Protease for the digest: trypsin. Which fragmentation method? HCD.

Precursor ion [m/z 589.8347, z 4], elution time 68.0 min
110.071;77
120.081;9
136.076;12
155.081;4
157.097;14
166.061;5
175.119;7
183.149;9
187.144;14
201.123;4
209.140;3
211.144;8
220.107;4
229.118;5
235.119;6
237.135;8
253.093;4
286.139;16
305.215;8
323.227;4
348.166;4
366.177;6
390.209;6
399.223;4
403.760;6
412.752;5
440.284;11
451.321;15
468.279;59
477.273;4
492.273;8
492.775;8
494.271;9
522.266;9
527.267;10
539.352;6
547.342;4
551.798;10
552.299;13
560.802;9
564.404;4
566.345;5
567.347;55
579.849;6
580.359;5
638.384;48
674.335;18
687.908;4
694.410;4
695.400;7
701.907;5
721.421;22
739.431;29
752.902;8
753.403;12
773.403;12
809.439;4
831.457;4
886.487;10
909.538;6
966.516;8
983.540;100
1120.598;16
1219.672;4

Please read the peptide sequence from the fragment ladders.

The precursor appears at m/z 589.8347 with charge 4+; its neutral mass is 2355.310 Da.

Beginning at water plus a proton (19.018), read the y ions from the C-terminus:
y1 175.119: +156.101 = R
y3 390.209: +215.090 = tentatively N + T, or Q + S, order unknown
y4 527.267: +137.058 = H
y5 674.335: +147.068 = F
y6 773.403: +99.068 = V
y7 886.487: +113.084 = L/I
y8 983.540: +97.053 = P
y9 1120.598: +137.058 = H
y10 1219.672: +99.074 = V
Final y -> MH+: 1136.64 = residues left unassigned

Series: b; read from: N-terminus; start: a proton (1.007):
b1 468.279: +467.272 = Y with the terminal +304.21
b2 567.347: +99.068 = V
b3 638.384: +71.037 = A
b4 739.431: +101.047 = T
b6 909.538: +170.107 = tentatively A + V, or G + L/I, order unknown

From b 909.538, y 1219.672 and the neutral mass: 228.11 = tentatively D + L/I, or E + V, order unknown

From these steps alone: (tmtpro)-YVAT(170.107 Da)(228.11 Da)VHPLVFH(215.090 Da)R. Read L as L or I.

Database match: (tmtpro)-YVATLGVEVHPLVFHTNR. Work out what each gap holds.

- LG: calculated 170.106, observed 170.107
- VE: calculated 228.111, observed 228.11
- TN: calculated 215.091, observed 215.090
Whole peptide: calculated 2355.302 Da, measured 2355.310.

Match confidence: 99%
Fragment ions: 110.071 Imm-H | 120.081 Imm-F | 136.076 Imm-Y | 157.097 internal GV | 175.119 y1 | 183.149 internal PL-CO | 201.123 internal VE-CO | 209.140 internal VH-CO | 211.144 internal PL | 229.118 internal VE | 235.119 internal HP | 237.135 internal VH | 286.139 internal GVE | 305.215 tag ion | 348.166 internal EVH-H2O | 366.177 internal EVH | 390.209 y3 | 399.223 internal LGVE | 440.284 a1 | 468.279 b1 | 492.273 y8(2+) | 492.775 y8(2+)+i | 527.267 y4 | 539.352 a2 | 551.798 y9-H2O(2+) | 552.299 y9-H2O(2+)+i | 560.802 y9(2+) | 567.347 b2 | 638.384 b3 | 674.335 y5 | 721.421 b4-H2O | 739.431 b4 | 752.902 y13(2+) | 753.403 y13(2+)+i | 773.403 y6 | 809.439 y14(2+) | 886.487 y7 | 909.538 b6 | 966.516 y8-NH3 | 983.540 y8 | 1120.598 y9 | 1219.672 y10